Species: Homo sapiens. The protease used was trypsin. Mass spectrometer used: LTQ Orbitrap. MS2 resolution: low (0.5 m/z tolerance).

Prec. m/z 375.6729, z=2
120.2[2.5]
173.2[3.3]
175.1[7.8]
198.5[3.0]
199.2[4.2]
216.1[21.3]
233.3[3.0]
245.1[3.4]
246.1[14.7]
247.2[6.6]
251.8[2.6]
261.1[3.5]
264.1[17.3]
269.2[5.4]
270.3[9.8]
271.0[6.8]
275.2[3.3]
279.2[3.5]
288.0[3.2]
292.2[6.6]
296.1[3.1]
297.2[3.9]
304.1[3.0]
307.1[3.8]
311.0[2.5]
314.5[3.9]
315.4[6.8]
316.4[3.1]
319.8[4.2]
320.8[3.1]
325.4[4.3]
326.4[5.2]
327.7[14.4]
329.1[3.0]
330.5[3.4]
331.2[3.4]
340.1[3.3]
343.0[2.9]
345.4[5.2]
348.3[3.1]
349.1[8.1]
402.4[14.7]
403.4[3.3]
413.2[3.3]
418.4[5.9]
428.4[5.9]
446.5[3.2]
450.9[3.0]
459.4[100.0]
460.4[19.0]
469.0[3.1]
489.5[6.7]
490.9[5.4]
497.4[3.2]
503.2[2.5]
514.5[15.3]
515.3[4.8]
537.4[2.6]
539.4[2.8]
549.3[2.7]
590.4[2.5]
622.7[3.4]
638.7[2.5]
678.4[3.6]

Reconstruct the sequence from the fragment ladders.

Precursor m/z 375.6729, charge 2+, neutral mass 749.331 Da.

y ions, from the C-terminus, starting at water plus a proton (19.018):
y1 175.1: +156.1 = R
y2 246.1: +71.0 = A
y3 345.4: +99.3 = V
y4 402.4: +57.0 = G
y5 459.4: +57.0 = G
y6 590.4: +131.0 = M
Step from the last y ion to MH+: 159.9 = C(+57.02)

b-ion ladder, read starting at the N-terminus, from a single proton (1.007):
b2 292.2: +291.2 = possibly C(+57.02) + M, or K/Q + Y
b3 349.1: +56.9 = G

Matched peptide: C[+57.0215]MGGVAR. Calculated mass: 749.331 Da.

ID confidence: secure
Marked peaks: y1 +R 175.1 | y2 +A 246.1 | y3 +V 345.4 | y4 +G 402.4 | y5 +G 459.4 | y6 +M 590.4 | b2 +C[+57.0215]M 292.2 | b3 +G 349.1 | b3-18 331.2 | a2 264.1 | y4 isotope 403.4 | y5 isotope 460.4